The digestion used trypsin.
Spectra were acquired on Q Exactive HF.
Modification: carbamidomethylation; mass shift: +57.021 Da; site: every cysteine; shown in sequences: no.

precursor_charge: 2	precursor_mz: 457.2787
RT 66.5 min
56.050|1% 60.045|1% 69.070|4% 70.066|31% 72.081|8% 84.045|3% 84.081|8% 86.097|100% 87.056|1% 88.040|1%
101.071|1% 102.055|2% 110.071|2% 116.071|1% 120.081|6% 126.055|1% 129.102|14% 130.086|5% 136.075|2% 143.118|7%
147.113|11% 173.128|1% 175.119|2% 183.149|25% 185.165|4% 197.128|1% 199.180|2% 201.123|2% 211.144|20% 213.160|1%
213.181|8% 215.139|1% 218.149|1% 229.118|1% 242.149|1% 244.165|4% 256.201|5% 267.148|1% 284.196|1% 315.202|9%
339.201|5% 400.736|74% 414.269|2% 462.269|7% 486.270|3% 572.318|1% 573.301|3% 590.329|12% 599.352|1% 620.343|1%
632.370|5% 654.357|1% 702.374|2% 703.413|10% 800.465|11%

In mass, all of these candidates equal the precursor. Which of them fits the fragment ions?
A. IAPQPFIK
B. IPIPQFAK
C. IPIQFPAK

Candidate C: IPIQFPAK. Matched b and y ion counts: 5 for A, 7 for B and 10 for C.

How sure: almost certain
Peak annotations:
* 70.066 = immonium P
* 84.045 = immonium Q-NH3
* 84.081 = immonium K-NH3
* 86.097 = immonium L/I
* 101.071 = immonium Q
* 120.081 = immonium F
* 129.102 = y1-H2O
* 130.086 = y1-NH3
* 147.113 = y1
* 183.149 = a2
* 201.123 = y2-NH3
* 211.144 = b2
* 218.149 = y2
* 242.149 = int(IQ)
* 315.202 = y3
* 339.201 = int(PIQ)
* 400.736 = y7^2
* 462.269 = y4
* 486.270 = int(PIQF)
* 573.301 = y5-NH3
* 590.329 = y5
* 599.352 = b5
* 654.357 = int(PIQFPA)
* 703.413 = y6
* 800.465 = y7